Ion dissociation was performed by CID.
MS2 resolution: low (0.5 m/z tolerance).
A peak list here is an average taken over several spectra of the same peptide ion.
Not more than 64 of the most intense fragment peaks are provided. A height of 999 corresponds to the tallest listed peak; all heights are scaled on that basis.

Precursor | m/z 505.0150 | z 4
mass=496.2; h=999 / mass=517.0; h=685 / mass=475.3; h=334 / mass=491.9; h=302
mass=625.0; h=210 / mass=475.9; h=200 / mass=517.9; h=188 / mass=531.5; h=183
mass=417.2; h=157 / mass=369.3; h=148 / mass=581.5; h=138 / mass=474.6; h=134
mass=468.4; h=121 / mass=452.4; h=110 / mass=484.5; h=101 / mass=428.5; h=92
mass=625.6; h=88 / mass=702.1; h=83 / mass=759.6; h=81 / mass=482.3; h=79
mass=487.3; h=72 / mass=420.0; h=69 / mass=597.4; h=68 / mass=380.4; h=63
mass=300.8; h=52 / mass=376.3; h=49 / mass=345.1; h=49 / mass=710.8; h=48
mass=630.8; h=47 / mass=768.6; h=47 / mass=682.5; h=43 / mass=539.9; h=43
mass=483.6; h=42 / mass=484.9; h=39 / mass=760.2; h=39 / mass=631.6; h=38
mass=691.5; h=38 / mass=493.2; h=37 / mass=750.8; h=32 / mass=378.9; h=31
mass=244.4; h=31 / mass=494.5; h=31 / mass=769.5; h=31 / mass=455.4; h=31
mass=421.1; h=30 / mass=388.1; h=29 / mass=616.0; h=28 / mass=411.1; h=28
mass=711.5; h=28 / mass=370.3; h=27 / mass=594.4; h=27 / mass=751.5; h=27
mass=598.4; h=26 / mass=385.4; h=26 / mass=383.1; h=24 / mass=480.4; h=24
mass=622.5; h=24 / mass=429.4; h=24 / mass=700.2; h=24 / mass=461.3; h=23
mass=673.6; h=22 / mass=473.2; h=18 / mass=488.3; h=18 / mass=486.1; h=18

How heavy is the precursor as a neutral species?
Computed: 2016.031 Da. Method: (m/z − 1.00728) × 4.

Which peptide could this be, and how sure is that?
RVILDGDSEEM[+15.9949]GVIPSKR
Estimated confidence: confident, 99%

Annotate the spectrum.
487.3 [y4], 452.4 [y8^2], 517.0 [y9^2], 581.5 [y10^2], 625.0 [y11^2], 417.2 [y11^3], 474.6 [y13^3], 369.3 [b3], 482.3 [b4], 597.4 [b5], 759.6 [y14-H2O^2], 484.5 [b9-H2O^2], 370.3 [b3 iso1], 488.3 [y4 iso1], 598.4 [b5 iso1]

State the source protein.
Disks large homolog 2 (Dlg2, Q63622), residues 583 to 600.

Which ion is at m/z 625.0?
The signal at m/z 625.0 is annotated y11^2: the last 11 residues (SEEMGVIPSKR), charge 2+.

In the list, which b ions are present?
b3, b4 and b5.